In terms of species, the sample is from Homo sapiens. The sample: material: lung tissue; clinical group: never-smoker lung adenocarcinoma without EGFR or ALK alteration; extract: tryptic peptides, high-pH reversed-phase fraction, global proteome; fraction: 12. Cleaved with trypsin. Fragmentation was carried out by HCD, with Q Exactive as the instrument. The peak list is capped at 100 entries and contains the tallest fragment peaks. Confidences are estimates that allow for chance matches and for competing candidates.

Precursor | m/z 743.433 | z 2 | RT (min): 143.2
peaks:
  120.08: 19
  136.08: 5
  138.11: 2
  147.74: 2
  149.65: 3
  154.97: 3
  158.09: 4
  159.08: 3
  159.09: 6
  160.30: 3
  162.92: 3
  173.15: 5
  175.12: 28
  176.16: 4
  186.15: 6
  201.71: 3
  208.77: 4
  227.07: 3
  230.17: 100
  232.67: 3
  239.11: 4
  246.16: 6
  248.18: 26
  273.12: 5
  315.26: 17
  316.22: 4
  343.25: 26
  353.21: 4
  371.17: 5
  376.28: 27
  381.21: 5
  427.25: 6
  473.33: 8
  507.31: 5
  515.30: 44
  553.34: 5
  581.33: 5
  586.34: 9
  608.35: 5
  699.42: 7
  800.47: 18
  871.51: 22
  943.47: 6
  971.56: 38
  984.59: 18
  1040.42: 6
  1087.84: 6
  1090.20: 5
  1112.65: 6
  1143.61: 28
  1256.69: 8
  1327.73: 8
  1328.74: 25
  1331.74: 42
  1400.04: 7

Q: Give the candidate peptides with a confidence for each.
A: (tmt)-LGDAITALQQAR (0.99)

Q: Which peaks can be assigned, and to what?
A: 158.09 y1-NH3 | 175.12 y1 | 230.17 tag ion | 246.16 y2 | 315.26 a1 | 343.25 b1 | 515.30 b3 | 586.34 b4 | 699.42 b5 | 800.47 b6 | 871.51 b7 | 971.56 y9 | 984.59 b8 | 1112.65 b9 | 1143.61 y11

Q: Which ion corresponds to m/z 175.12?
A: The identity of the m/z 175.12 peak is y1: the last residue (R), charge 1+.